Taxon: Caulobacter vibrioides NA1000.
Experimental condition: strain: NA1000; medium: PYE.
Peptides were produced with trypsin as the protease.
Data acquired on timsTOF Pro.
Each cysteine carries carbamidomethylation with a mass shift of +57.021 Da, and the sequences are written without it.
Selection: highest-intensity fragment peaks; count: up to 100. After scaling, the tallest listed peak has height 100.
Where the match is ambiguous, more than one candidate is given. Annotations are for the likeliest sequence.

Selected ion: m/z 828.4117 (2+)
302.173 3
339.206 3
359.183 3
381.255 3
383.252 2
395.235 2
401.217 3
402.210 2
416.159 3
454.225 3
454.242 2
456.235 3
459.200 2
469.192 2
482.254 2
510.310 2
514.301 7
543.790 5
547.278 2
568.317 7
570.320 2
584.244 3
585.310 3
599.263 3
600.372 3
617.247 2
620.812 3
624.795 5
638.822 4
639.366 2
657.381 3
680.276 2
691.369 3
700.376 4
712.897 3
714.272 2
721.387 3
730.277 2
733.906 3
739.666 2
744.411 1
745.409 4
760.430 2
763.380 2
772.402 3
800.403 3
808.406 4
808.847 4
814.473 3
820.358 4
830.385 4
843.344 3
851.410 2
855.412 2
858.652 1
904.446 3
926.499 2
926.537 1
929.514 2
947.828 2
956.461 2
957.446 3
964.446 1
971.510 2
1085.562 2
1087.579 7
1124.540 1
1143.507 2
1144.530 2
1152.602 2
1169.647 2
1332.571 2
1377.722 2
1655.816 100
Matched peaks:
401.217 y3
514.301 y4
700.376 y5
926.537 y7
1169.647 y9
585.310 y9²⁺
1377.722 y11
416.159 b3
730.277 b6
956.461 b8
1152.602 y9-NH3
469.192 b4-H2O
1655.816 precursor
Best candidate: DYHAENLIWLPER (90%)
Formula: C76H110N20O22
Monoisotopic mass: 1654.8104 Da
Mass error: -0.9 ppm
Matched intensity: 45%